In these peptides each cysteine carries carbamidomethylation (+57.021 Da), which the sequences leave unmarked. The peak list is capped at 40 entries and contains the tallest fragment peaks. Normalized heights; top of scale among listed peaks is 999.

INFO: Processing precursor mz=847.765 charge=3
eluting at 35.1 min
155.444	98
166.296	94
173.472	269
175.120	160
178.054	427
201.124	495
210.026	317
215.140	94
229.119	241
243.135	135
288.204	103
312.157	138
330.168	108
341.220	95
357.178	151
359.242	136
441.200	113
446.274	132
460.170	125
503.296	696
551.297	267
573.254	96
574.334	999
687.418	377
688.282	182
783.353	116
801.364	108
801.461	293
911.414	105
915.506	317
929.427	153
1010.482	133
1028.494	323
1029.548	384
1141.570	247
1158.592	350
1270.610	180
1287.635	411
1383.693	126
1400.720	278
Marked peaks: 175.12 -> y1 +R | 288.20 -> y2 +L | 359.24 -> y3 +A | 446.27 -> y4 +S | 503.30 -> y5 +G | 574.33 -> y6 +A | 687.42 -> y7 +L | 801.46 -> y8 +N | 915.51 -> y9 +N | 1029.55 -> y10 +N | 1158.59 -> y11 +E | 1287.64 -> y12 +E | 1400.72 -> y13 +L | 229.12 -> b2 +DL | 330.17 -> b3 +T | 573.25 -> b5 +EN | 688.28 -> b6 +D | 801.36 -> b7 +I | 929.43 -> b8 +Q | 1028.49 -> b9 +V | 1141.57 -> b10 +I | 1270.61 -> y12-NH3 | 312.16 -> b3-H2O | 441.20 -> b4-H2O | 783.35 -> b7-H2O | 911.41 -> b8-H2O | 1010.48 -> b9-H2O | 201.12 -> a2 | 215.14 -> int. LT | 243.14 -> int. LE | 341.22 -> int. IQV | 357.18 -> int. DIQ | 460.17 -> int. TEND
Candidates, best first:
1. DLTENDIQVILEENNNLAGSALR: 0.99
Modifications: none
Monoisotopic mass: 2540.2718 Da
Explained intensity: 83%
Neutral mass: 2540.273 Da
Stretches of unproven order: D1-L2, E4-N5

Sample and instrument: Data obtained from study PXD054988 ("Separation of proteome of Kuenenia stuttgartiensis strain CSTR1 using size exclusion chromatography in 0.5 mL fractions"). organism=Candidatus Kuenenia stuttgartensis. Experimental condition: run type: fraction series; strain: CSTR1; material: cell extract; extract: size exclusion fraction F3 (0.5 mL); fraction: F3. The sample was digested using trypsin. Spectra were recorded on Orbitrap Fusion using HCD fragmentation.